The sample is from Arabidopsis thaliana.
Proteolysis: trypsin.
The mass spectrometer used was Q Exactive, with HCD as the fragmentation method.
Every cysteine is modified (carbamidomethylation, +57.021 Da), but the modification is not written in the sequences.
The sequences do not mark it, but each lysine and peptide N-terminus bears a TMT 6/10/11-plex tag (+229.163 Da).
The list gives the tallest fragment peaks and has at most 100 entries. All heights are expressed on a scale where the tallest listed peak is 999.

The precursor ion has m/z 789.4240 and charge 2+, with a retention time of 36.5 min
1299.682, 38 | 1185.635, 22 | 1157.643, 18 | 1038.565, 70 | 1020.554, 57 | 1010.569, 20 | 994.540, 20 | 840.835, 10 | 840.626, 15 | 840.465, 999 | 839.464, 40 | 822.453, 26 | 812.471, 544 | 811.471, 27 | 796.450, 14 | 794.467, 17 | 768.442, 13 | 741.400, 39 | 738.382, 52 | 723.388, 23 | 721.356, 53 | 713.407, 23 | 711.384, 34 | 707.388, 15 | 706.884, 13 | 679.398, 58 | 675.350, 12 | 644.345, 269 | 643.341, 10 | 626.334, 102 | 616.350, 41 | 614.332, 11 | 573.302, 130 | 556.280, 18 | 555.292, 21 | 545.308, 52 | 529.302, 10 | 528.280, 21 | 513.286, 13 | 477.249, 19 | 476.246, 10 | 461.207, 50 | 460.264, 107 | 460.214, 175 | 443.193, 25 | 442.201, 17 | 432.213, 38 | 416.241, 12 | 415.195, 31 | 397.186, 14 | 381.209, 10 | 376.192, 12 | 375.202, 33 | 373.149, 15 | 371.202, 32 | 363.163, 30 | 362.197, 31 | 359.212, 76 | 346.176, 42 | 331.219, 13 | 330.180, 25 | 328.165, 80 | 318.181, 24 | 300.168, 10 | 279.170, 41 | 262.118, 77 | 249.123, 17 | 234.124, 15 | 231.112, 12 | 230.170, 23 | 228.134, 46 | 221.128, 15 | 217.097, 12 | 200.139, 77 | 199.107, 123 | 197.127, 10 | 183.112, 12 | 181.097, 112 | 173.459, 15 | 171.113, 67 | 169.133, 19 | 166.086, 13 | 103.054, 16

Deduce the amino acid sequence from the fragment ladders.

Precursor m/z = 789.4240, charge = 2+, neutral mass = 1576.833 Da.

y series (read from the C-terminus; start 19.018, water plus a proton):
y1 166.086: +147.068 = F
y2 279.170: +113.084 = L/I
y ion 738.382: +459.212 = residues not identified by this step
Gap from the last y ion to MH+: 839.46 = residues not identified by this step

b ions in order from the N-terminus, measured from a proton (1.007):
b1 359.212: +358.205 = E with the terminal +229.16
b2 460.264: +101.052 = T
b4 644.345: +184.081 = tentatively P + S, order unknown
b5 741.400: +97.055 = P
b6 840.465: +99.065 = V
b8 1038.565: +198.100 = tentatively P + T, order unknown
b9 1185.635: +147.070 = F
b10 1299.682: +114.047 = N
Subtracting water and the last b ion from MH+: 260.15 = tentatively F + L/I, order unknown

So far the sequence reads ET(184.081 Da)PV(198.100 Da)FNLF, with masses in place of the unread parts. L = Leu or Ile.

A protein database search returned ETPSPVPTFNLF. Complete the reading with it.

The gap of 184.081 is PS, calculated 184.085.
The gap of 198.100 is PT, calculated 198.100.
The whole peptide comes to 1576.834 Da, against 1576.833 measured.

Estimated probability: 0.99
Explained peaks: b6 840.465, a6 812.471, b4 644.345, internal PTFNL 573.302, internal TP 199.107, internal TP-H2O 181.097, b2 460.264, b4-H2O 626.334, internal PTF-H2O 328.165, internal NL-CO 200.139, internal FN 262.118, b1 359.212, b8 1038.565, internal TP-CO 171.113, b8-H2O 1020.554, y6-NH3 721.356, y6 738.382, internal NL 228.134, internal PTF 346.176, y2 279.170, a4 616.350, b5 741.400, b10 1299.682, y3-H2O 375.202, internal TFN 363.163, b6-H2O 822.453, b5-H2O 723.388, cleaved tag 230.170, a5 713.407, b9 1185.635, a8 1010.569, internal PV-CO 169.133, a9 1157.643, internal TF 249.123, internal TF-CO 221.128, internal FN-CO 234.124, a1 331.219, y1 166.086, internal TF-H2O 231.112, internal PV 197.127